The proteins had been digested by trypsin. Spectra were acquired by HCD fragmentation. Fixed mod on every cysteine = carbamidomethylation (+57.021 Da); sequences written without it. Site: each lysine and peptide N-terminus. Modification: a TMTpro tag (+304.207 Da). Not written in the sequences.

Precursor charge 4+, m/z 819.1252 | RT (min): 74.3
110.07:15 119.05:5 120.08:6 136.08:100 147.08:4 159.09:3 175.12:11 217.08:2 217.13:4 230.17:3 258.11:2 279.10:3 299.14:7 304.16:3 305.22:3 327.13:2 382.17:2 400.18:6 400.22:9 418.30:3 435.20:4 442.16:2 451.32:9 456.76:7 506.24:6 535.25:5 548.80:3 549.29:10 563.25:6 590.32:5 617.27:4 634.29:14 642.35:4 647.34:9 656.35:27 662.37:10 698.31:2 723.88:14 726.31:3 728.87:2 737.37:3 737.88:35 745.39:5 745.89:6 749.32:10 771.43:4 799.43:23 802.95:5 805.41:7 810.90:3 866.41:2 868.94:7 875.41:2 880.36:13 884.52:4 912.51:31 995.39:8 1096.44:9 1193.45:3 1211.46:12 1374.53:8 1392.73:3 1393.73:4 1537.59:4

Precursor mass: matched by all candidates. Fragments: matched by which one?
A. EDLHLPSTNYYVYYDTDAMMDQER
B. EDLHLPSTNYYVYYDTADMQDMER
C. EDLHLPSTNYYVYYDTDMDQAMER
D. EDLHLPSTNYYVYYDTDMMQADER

C

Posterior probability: 0.99
Annotated peaks:
- 110.07: imm. H
- 136.08: imm. Y
- 175.12: y1
- 217.08: internal DT
- 279.10: internal YD
- 299.14: internal YY-CO
- 304.16: y2
- 305.22: whole tag
- 327.13: internal YY
- 400.18: internal PSTN
- 400.22: b4 2+
- 435.20: y3
- 442.16: internal YYD
- 456.76: b5 2+
- 506.24: y4
- 548.80: b7 2+
- 549.29: b2
- 563.25: internal PSTNY
- 590.32: b8-H2O 2+
- 617.27: y5-NH3
- 634.29: y5
- 647.34: b9-H2O 2+
- 656.35: b9 2+
- 662.37: b3
- 726.31: internal PSTNYY
- 728.87: b10-H2O 2+
- 737.88: b10 2+
- 749.32: y6
- 771.43: a4
- 799.43: b4
- 810.90: b11-NH3 2+
- 868.94: b12 2+
- 880.36: y7
- 884.52: a5
- 912.51: b5
- 995.39: y8
- 1096.44: y9
- 1193.45: y10-H2O
- 1211.46: y10
- 1374.53: y11
- 1537.59: y12